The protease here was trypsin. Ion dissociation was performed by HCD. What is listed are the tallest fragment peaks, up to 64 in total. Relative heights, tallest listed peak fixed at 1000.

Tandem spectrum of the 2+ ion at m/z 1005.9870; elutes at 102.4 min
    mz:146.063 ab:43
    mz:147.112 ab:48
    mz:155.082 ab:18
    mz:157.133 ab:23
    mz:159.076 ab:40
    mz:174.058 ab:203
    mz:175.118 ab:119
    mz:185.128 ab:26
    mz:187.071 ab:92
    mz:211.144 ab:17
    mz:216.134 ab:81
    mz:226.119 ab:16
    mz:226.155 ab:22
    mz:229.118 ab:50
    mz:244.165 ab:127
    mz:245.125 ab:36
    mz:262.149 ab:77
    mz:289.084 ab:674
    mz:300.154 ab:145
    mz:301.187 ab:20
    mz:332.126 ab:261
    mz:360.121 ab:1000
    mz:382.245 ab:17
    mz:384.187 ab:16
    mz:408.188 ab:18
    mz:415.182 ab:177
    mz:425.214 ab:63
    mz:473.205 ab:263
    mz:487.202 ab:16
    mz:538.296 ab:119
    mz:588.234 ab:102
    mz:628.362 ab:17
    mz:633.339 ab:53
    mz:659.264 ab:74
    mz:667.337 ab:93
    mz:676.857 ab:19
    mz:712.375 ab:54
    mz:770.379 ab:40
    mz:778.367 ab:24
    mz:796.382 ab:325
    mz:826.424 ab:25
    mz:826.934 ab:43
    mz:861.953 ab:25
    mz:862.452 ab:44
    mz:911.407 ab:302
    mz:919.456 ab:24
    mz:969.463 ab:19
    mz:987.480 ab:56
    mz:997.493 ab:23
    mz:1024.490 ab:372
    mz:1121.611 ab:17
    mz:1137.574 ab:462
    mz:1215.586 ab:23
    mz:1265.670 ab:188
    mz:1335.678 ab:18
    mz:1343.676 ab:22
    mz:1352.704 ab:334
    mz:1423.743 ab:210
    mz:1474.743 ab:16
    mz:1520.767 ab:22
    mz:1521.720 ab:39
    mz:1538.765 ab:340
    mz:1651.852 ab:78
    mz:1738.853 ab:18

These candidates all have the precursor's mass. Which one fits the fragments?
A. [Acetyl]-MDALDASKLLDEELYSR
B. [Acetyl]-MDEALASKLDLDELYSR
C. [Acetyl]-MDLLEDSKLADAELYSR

A fits best. A count of matched b and y ions gives 28 for A, 9 for B and 9 for C.

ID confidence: 99%
Fragment ions: y1 at 175.118, y2 at 262.149, y3 at 425.214, y4 at 538.296, y5 at 667.337, y6 at 796.382, y7 at 911.407, y8 at 1024.490, y9 at 1137.574, y10 at 1265.670, y10(2+) at 633.339, y11 at 1352.704, y11(2+) at 676.857, y12 at 1423.743, y12(2+) at 712.375, y13 at 1538.765, y14 at 1651.852, y14(2+) at 826.424, y15(2+) at 861.953, y16(2+) at 919.456, b1 at 174.058, b2 at 289.084, b3 at 360.121, b4 at 473.205, b5 at 588.234, b6 at 659.264, b9 at 987.480, b11 at 1215.586, y2-17 at 245.125, y3-17 at 408.188, y6-18 at 778.367, y11-17 at 1335.678, y13-18 at 1520.767, b9-18 at 969.463, a1 at 146.063, a3 at 332.126, int(AL-28) at 157.133, int(AS) at 159.076, int(AL) at 185.128, int(DA) at 187.071, int(SK) at 216.134, int(LD) at 229.118, int(DAL) at 300.154, int(DALD) at 415.182, int(LDEE) at 487.202, y15(2+)+i at 862.452